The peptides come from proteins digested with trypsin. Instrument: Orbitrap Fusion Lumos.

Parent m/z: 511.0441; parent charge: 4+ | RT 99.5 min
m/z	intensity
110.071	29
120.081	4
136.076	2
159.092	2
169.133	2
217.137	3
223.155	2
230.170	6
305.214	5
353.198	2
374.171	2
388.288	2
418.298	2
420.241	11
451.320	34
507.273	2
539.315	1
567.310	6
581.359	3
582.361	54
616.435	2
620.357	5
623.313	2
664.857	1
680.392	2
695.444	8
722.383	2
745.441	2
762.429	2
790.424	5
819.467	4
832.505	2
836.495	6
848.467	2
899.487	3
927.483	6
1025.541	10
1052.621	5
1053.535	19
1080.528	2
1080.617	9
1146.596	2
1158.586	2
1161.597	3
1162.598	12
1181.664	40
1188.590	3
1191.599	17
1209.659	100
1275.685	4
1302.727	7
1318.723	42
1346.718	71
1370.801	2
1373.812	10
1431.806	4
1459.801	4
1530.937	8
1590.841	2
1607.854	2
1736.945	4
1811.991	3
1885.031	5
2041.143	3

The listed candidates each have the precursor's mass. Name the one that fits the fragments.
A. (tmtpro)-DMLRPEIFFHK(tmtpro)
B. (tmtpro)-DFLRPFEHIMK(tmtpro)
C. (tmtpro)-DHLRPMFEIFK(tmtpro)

B; (tmtpro)-DFLRPFEHIMK(tmtpro).

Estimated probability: 99%
Fragment annotation: b7 at 1209.66 | b8 at 1346.72 | y2 at 582.36 | a8 at 1318.72 | a7 at 1181.66 | y1 at 451.32 | imm H at 110.07 | b1 at 420.24 | b6 at 1080.62 | y3 at 695.44 | b4 at 836.50 | b2 at 567.31 | whole tag at 305.21 | a6 at 1052.62 | b9 at 1459.80 | imm F at 120.08 | b4-NH3 at 819.47 | a9 at 1431.81 | precursor at 2041.14 | y4 at 832.51 | b3 at 680.39 | b10 at 1590.84 | internal PFE at 374.17 | a2 at 539.32 | b8-H2O²⁺ at 664.86